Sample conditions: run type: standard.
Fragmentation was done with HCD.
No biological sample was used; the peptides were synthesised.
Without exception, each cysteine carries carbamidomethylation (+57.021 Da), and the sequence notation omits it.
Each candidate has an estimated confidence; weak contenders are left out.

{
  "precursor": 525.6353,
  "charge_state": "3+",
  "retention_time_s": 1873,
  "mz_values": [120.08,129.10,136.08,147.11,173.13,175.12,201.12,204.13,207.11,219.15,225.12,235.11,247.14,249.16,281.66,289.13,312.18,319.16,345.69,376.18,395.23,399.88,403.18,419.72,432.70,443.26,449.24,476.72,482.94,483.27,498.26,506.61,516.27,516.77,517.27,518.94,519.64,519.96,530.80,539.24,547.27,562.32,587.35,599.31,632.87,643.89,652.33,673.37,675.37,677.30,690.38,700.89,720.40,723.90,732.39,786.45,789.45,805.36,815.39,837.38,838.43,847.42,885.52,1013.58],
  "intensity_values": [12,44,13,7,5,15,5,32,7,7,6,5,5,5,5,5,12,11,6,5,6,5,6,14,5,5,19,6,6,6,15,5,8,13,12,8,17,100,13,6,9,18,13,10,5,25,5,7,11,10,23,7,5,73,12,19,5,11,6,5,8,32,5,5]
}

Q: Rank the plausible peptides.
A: KCLIGTLVQLHHR, probability 99%

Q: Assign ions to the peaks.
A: 519.96 -> prec-NH3(3+), 723.90 -> y12(2+), 643.89 -> y11(2+), 690.38 -> y5, 449.24 -> y3, 786.45 -> b7, 562.32 -> y4, 519.64 -> prec-H2O(3+), 175.12 -> y1, 530.80 -> y9(2+), 587.35 -> y10(2+), 312.18 -> y2, 516.27 -> int QLHH, 700.89 -> b12(2+), 673.37 -> b6, 483.27 -> y12(3+) 13C, 345.69 -> y5(2+), 482.94 -> y12(3+), 225.12 -> y3(2+), 395.23 -> y6(2+), 289.13 -> b2, 885.52 -> b8, 1013.58 -> b9, 281.66 -> y4(2+), 443.26 -> b8(2+), 789.45 -> y6